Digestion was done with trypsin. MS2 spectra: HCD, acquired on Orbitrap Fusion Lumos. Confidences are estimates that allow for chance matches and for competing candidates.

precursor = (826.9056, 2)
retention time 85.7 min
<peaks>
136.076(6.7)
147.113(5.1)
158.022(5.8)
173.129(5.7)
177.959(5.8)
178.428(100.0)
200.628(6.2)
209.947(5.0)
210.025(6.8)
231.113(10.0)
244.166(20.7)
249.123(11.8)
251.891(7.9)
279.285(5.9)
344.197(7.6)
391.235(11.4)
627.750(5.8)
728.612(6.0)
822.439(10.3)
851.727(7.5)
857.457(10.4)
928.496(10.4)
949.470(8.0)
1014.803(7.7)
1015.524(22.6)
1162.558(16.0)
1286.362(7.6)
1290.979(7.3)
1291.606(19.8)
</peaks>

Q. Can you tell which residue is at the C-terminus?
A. Lysine [K].

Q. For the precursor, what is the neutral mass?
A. 1651.797 Da, obtained as 2 × (m/z − 1.00728).

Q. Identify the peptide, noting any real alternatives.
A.
1. FTIEM[Oxidation]SAFGYVFPK (prob. 99%)

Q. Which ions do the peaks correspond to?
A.
- 136.076: Imm-Y
- 147.113: y1
- 231.113: b2-H2O
- 244.166: y2
- 249.123: b2
- 344.197: b3-H2O
- 391.235: y3
- 857.457: y7
- 928.496: y8
- 1015.524: y9
- 1162.558: y10
- 1291.606: y11

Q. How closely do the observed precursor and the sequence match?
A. Against the calculated m/z of 826.9051, the error is +0.6 ppm.

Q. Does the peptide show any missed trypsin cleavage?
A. No missed cleavages.